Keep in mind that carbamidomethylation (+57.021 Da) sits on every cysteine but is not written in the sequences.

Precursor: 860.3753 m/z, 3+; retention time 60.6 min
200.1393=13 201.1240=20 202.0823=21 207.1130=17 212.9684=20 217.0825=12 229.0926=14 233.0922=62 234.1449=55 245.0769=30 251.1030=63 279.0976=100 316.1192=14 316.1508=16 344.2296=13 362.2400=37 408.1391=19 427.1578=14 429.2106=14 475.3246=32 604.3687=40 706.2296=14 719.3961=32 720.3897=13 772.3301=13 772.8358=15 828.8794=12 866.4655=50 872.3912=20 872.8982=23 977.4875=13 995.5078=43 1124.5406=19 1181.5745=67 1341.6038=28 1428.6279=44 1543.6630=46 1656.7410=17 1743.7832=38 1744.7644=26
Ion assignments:
m/z 201.1240: int LS
m/z 202.0823: int SN
m/z 217.0825: int ES
m/z 229.0926: int NN
m/z 234.1449: y2
m/z 245.0769: int DE
m/z 251.1030: a2
m/z 279.0976: b2
m/z 316.1508: int SLD
m/z 344.2296: y3-H2O
m/z 362.2400: y3
m/z 408.1391: b3
m/z 429.2106: int SNNL
m/z 475.3246: y4
m/z 604.3687: y5
m/z 706.2296: b6-NH3
m/z 719.3961: y6
m/z 772.3301: y13++
m/z 772.8358: y13++ iso1
m/z 828.8794: y14++
m/z 866.4655: y7
m/z 872.3912: y15++
m/z 872.8982: y15++ iso1
m/z 977.4875: y8-H2O
m/z 995.5078: y8
m/z 1124.5406: y9
m/z 1181.5745: y10
m/z 1341.6038: y11
m/z 1428.6279: y12
m/z 1543.6630: y13
m/z 1656.7410: y14
m/z 1743.7832: y15
Peptide: YDESNNLSLDSCGEEFDELKSK
Confidence in the match: 99%
Modified residues: only the fixed ones
Molecular formula: C107H163N27O45S
Precursor error: +0.9 ppm
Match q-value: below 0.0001
From protein: Coactosin-like protein (DPMN_170267, A0A9D4DYX7)
Position in protein: 31-52
Stretches of unproven order: Y1-D2, S4-L7, S21-K22

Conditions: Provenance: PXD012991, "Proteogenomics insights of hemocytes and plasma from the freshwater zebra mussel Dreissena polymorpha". Organism: Dreissena polymorpha. The protease used was trypsin. The instrument was Q Exactive.